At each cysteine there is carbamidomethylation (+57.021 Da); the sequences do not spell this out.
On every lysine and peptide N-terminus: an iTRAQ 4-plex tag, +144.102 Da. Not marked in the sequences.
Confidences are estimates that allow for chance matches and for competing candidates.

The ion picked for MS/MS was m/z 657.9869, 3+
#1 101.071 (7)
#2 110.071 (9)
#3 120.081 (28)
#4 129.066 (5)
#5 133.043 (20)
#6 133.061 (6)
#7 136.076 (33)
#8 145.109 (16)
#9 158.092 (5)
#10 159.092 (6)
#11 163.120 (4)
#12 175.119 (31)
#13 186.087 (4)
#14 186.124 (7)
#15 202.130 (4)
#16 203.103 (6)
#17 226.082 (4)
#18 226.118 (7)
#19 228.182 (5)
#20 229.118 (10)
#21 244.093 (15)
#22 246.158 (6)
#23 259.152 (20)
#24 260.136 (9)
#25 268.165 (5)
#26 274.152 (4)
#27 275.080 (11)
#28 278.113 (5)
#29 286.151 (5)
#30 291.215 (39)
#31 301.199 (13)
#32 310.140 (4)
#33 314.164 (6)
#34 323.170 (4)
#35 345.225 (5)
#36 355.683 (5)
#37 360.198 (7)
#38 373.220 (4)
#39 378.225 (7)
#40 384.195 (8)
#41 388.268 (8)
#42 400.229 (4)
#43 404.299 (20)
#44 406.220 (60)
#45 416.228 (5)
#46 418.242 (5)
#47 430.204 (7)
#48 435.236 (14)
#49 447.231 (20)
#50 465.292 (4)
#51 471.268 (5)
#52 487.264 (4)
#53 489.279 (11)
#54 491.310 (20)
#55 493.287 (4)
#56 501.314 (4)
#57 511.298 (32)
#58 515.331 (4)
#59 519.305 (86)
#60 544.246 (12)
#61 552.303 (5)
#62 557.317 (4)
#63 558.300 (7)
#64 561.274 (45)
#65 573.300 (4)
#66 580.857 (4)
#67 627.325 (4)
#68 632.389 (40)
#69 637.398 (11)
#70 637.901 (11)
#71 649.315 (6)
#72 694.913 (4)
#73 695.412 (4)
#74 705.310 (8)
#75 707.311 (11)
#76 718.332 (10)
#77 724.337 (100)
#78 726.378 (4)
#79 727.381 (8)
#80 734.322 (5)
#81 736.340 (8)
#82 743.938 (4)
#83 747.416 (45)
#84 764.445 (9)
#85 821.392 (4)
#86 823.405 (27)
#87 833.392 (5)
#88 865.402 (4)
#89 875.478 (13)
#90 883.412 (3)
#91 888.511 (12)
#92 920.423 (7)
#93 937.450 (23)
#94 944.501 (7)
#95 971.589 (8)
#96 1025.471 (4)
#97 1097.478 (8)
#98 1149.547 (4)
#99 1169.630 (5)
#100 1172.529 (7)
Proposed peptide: NFILDQCNVYNSGQR (confidence 99%)
Mods: only the fixed ones
Formula: C81[13C]3H130N25[15N]O27S
Cleavages seen: 13 of 14
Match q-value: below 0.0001
Source protein: Heterogeneous nuclear ribonucleoprotein U-like protein 2 (Hnrnpul2, Q00PI9)
Protein positions: 530-544
Taxon: Mus musculus
Ion assignments: 175.119 = y1 | 360.198 = y3 | 447.231 = y4 | 561.274 = y5 | 724.337 = y6 | 823.405 = y7 | 937.450 = y8 | 1097.478 = y9 | 259.152 = b1 | 406.220 = b2 | 519.305 = b3 | 632.389 = b4 | 747.416 = b5 | 875.478 = b6 | 1149.547 = b8 | 158.092 = y1-17 | 286.151 = y2-17 | 430.204 = y4-17 | 544.246 = y5-17 | 707.311 = y6-17 | 920.423 = y8-17 | 378.225 = a2 | 491.310 = a3 | 186.087 = int(GQ) | 229.118 = int(LD) | 244.093 = int(DQ) | 275.080 = int(CN) | 278.113 = int(YN) | 101.071 = imm(Q) | 120.081 = imm(F) | 133.043 = imm(C(cam)) | 136.076 = imm(Y) | 145.109 = cleaved tag

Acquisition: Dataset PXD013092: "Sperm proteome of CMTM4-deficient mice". The sample is from Mus musculus. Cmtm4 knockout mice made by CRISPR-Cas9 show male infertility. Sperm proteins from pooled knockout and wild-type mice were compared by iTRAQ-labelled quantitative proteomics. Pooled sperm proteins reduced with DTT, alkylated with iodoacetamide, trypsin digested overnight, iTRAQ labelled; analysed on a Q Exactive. Experimental condition: material: sperm; itraq mix: Cmtm4 knockout and wild type. The digesting enzyme was trypsin. MS used: Q Exactive.